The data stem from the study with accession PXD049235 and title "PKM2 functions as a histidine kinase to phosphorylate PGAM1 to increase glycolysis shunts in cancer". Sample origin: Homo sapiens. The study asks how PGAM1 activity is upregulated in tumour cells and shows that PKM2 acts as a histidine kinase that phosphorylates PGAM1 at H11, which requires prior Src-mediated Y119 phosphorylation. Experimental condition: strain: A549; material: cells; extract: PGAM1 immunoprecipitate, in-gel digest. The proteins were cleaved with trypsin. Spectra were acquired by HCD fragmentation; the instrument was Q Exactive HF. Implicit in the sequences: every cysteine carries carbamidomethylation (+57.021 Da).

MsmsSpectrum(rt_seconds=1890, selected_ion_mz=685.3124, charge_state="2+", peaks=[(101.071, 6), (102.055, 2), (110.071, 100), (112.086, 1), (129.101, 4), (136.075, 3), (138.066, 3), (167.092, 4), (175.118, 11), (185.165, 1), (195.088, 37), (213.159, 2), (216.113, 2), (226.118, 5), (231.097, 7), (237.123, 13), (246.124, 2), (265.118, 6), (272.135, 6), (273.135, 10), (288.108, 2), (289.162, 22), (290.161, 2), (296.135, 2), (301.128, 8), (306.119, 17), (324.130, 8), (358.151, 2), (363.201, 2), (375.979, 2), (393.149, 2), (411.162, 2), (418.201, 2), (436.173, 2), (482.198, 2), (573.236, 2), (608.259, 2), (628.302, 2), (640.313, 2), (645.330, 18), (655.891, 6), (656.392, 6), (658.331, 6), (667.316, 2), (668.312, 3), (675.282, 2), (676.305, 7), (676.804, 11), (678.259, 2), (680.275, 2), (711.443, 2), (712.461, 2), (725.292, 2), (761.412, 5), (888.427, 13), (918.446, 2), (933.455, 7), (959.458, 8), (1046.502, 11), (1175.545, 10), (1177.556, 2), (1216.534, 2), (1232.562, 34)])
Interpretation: unknown